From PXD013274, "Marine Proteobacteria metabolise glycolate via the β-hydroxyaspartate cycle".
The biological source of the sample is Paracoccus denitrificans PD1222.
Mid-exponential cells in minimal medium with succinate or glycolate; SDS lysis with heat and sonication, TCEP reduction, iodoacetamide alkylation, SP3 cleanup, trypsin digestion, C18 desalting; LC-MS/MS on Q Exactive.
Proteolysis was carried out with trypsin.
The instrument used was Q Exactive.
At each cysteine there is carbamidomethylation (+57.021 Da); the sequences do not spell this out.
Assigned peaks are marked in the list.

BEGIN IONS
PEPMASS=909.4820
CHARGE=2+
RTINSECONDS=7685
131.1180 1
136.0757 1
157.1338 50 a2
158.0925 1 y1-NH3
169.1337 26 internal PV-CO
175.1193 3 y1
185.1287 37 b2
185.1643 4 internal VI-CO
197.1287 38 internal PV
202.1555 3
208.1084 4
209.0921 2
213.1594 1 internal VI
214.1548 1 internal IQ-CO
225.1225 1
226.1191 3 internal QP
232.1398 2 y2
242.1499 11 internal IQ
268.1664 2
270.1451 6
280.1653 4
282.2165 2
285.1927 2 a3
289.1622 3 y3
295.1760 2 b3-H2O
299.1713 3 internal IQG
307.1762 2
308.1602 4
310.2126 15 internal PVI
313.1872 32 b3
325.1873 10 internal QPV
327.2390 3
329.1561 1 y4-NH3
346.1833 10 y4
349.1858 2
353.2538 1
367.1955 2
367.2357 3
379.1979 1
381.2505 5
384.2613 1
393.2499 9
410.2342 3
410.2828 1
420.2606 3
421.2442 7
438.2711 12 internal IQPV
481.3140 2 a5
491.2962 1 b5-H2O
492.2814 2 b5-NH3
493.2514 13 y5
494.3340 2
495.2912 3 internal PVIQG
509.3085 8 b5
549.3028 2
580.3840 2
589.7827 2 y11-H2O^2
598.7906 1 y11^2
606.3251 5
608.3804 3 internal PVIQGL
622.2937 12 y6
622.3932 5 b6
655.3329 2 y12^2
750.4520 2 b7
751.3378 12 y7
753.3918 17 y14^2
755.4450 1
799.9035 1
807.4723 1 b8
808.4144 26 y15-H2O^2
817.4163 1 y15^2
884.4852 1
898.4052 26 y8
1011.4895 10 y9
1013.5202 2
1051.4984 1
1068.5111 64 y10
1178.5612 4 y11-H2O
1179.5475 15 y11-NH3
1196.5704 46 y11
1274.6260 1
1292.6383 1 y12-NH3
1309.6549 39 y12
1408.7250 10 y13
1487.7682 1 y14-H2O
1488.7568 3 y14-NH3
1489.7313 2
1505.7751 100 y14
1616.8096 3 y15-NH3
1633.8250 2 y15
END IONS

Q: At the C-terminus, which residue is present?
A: Arginine, written R.

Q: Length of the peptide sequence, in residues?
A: 17 residues long.

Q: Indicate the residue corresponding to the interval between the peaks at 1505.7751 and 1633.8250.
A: The spacing comes out at 128.0499. That corresponds to glutamine (Q), residue mass 128.0586.

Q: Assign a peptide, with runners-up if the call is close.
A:
#1 AIQPVIQGLFEEFGGGR (secure)

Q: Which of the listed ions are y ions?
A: y1, y2, y3, y4, y5, y6, y7, y8, y9, y10, y11, y12, y13, y14 and y15.

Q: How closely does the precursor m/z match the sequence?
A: Using the theoretical m/z of 909.4809, one obtains an error of +1.2 ppm.

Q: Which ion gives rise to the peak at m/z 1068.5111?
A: That's y10 at m/z 1068.5111, in other words the last 10 residues (GLFEEFGGGR), charge 1+.

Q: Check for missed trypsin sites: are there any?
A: Missed cleavages: none.